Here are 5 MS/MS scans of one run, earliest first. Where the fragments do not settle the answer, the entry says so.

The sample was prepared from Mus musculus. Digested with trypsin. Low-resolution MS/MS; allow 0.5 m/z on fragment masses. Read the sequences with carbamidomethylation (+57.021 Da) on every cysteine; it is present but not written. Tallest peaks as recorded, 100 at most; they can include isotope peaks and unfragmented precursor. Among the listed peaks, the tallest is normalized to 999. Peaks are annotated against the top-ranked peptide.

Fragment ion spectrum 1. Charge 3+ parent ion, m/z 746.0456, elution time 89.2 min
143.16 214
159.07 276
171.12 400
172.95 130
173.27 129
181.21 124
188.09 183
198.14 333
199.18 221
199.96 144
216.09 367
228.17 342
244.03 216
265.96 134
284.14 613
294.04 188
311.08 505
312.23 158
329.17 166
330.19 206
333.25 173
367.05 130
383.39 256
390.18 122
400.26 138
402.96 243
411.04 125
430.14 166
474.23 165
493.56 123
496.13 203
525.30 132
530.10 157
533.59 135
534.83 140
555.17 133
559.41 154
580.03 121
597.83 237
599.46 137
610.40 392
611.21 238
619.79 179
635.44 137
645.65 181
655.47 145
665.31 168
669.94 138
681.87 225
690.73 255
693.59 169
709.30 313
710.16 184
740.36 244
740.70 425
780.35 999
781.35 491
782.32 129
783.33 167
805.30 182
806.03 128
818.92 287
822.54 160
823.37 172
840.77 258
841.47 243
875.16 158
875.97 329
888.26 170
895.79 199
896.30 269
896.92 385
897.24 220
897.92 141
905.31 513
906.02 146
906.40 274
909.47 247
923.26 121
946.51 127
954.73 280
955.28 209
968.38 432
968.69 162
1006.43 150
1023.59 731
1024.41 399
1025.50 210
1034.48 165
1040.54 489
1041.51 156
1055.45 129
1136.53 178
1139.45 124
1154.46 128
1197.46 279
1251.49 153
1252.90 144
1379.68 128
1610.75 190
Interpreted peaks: a2 = 188.09 | b2-H2O = 198.14 | b2 = 216.09 | b3-H2O = 311.08 | b3 = 329.17 | y3 = 333.25 | y4 = 496.13 | b6-NH3 = 610.40 | b12-H2O^2+ = 655.47 | y12^2+ = 690.73 | prec-H2O^3+ = 740.36 | y14^2+ = 805.30 | y15^2+ = 840.77 | y16^2+ = 905.31 | y8 = 909.47 | y17^2+ = 954.73 | b9-H2O = 968.38 | y9 = 1023.59 | y9 isotope = 1024.41 | y10 = 1136.53 | y12 = 1379.68
Matches:
1. QSLVQATEENLNKAVN[Deamidated]YASR (fairly high, 85%)
2. QSLVQATEENLN[Deamidated]KAVNYASR (very low, 5%)
The peaks do not settle the modification site.
Modifications: deamidation on N16
Calculated monoisotopic mass: 2235.1131 Da
Protein's organism: Mus musculus
Order not shown by the fragments: Q1-S2, T7-E8, E9-N10, K13-N16, A18-R20

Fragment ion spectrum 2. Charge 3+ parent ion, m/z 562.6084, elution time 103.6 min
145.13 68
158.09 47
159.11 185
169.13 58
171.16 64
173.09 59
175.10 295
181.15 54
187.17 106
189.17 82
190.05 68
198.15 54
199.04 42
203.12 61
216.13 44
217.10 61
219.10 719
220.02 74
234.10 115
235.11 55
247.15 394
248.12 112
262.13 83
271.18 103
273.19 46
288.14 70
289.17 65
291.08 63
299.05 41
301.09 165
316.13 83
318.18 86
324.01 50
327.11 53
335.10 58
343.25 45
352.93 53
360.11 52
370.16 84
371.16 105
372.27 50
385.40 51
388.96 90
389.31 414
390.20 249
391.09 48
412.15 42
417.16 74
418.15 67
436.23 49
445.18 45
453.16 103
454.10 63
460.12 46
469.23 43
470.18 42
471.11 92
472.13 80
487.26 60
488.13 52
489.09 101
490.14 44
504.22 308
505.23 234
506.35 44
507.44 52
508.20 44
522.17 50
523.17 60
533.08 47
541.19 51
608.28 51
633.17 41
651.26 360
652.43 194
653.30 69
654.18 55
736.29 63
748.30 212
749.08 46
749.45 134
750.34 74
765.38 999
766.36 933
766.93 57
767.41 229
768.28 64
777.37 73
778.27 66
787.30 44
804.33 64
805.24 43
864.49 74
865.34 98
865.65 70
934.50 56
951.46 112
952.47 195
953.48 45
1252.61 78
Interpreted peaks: y1-NH3 = 158.09 | y1 = 175.10 | a2 = 219.10 | b2 = 247.15 | y2-NH3 = 271.18 | y2 = 288.14 | b3-H2O = 316.13 | y3-H2O = 371.16 | y3 = 389.31 | b4-H2O = 417.16 | y4-NH3 = 487.26 | y4 = 504.22 | y5 = 651.26 | y5 isotope = 652.43 | y6-NH3 = 748.30 | y6 = 765.38 | b8-H2O = 804.33 | b8-H2O isotope = 805.24 | y7 = 864.49 | y8 = 951.46
Matches:
1. VFSTN[Deamidated]GQSVNFDTIR (low, 55%)
2. VFSTNGQSVN[Deamidated]FDTIR (very low, 35%)
The peaks do not settle the modification site.
Protein's organism: Mus musculus

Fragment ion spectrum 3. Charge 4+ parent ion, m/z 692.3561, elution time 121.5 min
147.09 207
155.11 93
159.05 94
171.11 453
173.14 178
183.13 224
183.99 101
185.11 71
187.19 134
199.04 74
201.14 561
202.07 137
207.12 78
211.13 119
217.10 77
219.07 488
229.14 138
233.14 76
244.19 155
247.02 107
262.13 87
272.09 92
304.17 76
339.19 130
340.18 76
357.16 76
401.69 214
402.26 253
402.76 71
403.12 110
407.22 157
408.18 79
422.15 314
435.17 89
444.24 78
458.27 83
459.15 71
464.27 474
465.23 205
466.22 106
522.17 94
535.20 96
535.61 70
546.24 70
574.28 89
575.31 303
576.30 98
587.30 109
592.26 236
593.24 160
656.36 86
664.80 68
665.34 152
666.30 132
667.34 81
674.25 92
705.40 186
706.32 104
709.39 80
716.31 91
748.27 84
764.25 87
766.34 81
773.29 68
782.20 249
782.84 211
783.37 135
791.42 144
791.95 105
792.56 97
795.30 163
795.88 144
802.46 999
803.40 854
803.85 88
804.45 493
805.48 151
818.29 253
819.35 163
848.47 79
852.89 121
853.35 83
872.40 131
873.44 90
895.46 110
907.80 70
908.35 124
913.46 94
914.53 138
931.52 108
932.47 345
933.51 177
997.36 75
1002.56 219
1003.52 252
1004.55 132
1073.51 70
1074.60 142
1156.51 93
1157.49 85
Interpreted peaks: y1 = 147.09 | a2 = 201.14 | b2-H2O = 211.13 | b2 = 229.14 | b3-H2O = 339.19 | b3 = 357.16 | y7^2+ = 401.69 | y3 = 407.22 | b4 = 458.27 | y4 = 464.27 | y4 isotope = 465.23 | y5-H2O = 574.28 | y5-NH3 = 575.31 | y5-NH3 isotope = 576.30 | b5 = 587.30 | y5 = 592.26 | b12-H2O^2+ = 664.80 | y6 = 705.40 | y6 isotope = 706.32 | y7 = 802.46 | b8 = 872.40 | b8 isotope = 873.44 | y8-H2O = 913.46 | y8 = 931.52 | y9 = 1002.56 | y10 = 1073.51
Matches:
1. DIKTEN[Deamidated]GLKQMSFSLAAEPIQGPYK (fairly high, 90%)
Modifications: deamidation on N6
Calculated monoisotopic mass: 2765.3946 Da
Order not shown by the fragments: D1-I2, N6-L8, K9-L15, P23-Y24

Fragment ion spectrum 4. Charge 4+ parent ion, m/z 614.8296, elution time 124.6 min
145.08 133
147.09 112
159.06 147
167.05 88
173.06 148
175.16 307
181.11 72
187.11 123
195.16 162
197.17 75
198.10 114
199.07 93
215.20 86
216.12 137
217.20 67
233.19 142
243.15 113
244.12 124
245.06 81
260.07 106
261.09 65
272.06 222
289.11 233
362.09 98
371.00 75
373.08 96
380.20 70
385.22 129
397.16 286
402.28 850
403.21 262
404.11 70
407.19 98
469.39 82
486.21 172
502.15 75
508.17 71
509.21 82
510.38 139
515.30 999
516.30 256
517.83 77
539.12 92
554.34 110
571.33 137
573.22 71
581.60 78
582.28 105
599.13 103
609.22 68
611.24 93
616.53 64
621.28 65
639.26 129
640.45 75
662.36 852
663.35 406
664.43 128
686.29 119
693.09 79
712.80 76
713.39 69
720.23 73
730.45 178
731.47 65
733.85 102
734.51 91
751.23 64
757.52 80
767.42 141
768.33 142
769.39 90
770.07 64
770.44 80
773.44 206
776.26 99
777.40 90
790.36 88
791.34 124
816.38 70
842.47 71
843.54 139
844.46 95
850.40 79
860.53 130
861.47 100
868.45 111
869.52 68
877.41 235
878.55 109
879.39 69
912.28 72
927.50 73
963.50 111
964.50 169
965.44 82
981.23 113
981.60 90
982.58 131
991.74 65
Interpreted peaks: y2^2+ = 145.08 | y1 = 175.16 | b2 = 260.07 | y2 = 289.11 | b3-NH3 = 380.20 | y3-NH3 = 385.22 | b3 = 397.16 | y3 = 402.28 | y3 isotope = 403.21 | y4 = 515.30 | y4 isotope = 516.30 | a5 = 611.24 | b5-H2O = 621.28 | b5 = 639.26 | y5 = 662.36 | y5 isotope = 663.35 | b12^2+ = 733.85 | b6 = 767.42 | y6-NH3 = 773.44 | y6 or b13^2+ = 790.36 | b7-H2O = 850.40 | b7 = 868.45 | b7 isotope = 869.52 | y7 = 877.41 | y7 isotope = 878.55 | b8-H2O = 963.50
Matches:
1. MQHLEQTLN[Deamidated]KELISQFLLNR (low, 55%)
2. MQHLEQTLNKELISQ[Deamidated]FLLNR (very low, 30%)
3. MQHLEQ[Deamidated]TLNKELISQFLLNR (very low, 5%)
The peaks do not settle the modification site.
Protein's organism: Mus musculus

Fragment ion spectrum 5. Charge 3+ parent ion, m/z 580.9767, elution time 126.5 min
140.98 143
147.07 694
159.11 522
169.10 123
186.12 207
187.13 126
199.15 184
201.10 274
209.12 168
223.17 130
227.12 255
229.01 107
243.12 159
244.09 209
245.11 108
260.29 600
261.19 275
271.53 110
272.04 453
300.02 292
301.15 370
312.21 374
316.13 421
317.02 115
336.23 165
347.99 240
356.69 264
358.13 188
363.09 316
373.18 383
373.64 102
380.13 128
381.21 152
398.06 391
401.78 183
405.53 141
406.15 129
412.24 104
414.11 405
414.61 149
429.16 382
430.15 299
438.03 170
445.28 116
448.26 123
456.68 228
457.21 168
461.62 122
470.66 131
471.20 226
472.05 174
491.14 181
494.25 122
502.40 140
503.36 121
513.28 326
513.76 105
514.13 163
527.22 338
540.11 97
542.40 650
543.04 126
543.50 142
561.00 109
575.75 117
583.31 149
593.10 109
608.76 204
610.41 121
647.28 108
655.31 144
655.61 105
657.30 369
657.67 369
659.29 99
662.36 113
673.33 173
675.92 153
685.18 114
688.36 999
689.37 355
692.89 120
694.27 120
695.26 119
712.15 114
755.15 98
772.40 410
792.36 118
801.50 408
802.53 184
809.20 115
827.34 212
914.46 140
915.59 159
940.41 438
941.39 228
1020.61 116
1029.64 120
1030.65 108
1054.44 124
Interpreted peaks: no assignments
Matches: no peptide assigned